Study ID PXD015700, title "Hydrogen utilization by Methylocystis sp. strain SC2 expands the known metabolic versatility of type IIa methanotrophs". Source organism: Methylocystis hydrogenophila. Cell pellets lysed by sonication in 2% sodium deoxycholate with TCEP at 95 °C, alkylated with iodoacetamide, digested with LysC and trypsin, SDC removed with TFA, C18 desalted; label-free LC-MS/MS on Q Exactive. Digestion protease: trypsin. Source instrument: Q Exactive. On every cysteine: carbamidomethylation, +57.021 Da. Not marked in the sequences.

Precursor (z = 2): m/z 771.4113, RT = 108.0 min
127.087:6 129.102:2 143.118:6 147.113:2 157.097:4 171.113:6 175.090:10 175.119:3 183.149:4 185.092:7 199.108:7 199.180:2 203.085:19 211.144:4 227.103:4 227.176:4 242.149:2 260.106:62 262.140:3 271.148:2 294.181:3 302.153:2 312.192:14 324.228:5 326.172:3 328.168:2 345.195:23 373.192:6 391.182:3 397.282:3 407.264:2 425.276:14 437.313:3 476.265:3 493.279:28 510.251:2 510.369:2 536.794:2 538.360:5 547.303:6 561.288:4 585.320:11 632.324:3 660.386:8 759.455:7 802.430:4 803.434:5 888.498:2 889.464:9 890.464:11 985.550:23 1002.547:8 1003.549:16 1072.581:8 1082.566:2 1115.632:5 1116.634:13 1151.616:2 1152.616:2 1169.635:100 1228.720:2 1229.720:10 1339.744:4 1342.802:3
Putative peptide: AMGLPSPEVLAAMVR - 99%
PTMs: none
Chemical formula: C67H116N18O19S2
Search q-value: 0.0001
Protein: UDP-N-acetylmuramate--L-alanine ligase (murC, A0ABX6EK46)
Location: 421-435
Precursor neutral mass: 1540.808 Da
Residues the ladder does not order: A1-M2, A12-V14
Ions assigned:
143.118: internal GL-CO
157.097: internal PS-CO
171.113: internal GL
175.090: a2
175.119: y1
183.149: internal LP-CO
185.092: internal PS
203.085: b2
211.144: internal LP
227.103: internal PE
260.106: b3
302.153: internal MGL
326.172: internal PEV
345.195: a4
373.192: b4
476.265: y4
493.279: y9++
536.794: y10++
547.303: y5
585.320: y11++
660.386: y6
759.455: y7
888.498: y8
985.550: y9
1072.581: y10
1151.616: y11-H2O
1152.616: y11-NH3
1169.635: y11
1339.744: y13
Looks chimeric with: TPILILSGLAGIEDK/2 at m/z 770.45, with y1 147.113, b2 199.108, y2 262.140, b3 312.192, y3 391.182, b4 425.276, b5 538.360, y5 561.288, y6 632.324, y8 802.430, y9 889.464, y10 1002.547, y11 1115.632, y12 1228.720